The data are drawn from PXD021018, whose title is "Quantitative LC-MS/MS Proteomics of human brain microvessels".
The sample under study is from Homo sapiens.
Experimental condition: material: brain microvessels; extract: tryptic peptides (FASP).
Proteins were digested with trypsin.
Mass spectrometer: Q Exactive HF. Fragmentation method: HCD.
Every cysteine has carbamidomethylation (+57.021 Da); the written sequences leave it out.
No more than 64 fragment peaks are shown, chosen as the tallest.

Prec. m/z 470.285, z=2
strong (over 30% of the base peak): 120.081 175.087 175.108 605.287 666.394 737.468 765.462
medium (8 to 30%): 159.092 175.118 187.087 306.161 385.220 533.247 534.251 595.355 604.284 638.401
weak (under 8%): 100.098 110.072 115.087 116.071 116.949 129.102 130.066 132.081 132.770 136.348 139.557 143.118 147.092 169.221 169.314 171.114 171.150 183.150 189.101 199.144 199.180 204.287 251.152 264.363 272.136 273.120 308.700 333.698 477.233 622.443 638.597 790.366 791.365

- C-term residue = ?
  Glycine [G].

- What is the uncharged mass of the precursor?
  Take the m/z, subtract 1.00728, multiply what remains by 2, and you get 938.555 Da.

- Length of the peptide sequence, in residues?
  A total of 9 residues.

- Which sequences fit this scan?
  DRLPLAVVG
Match confidence: probable, 95%
Alternative assignments: none

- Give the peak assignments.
  y2 = 175.108, b2 = 272.136, b6++ = 333.698, b3 = 385.220, b5 = 595.355, a6 = 638.401, b6 = 666.394, a7 = 737.468, b7 = 765.462

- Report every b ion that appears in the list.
  b2, b3, b5, b6 and b7.

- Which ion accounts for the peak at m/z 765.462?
  Peak at m/z 765.462, assigned b7: the first 7 residues (DRLPLAV), charge 1+.

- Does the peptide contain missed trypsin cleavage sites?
  Cleavage was missed after R2, for a total of 1.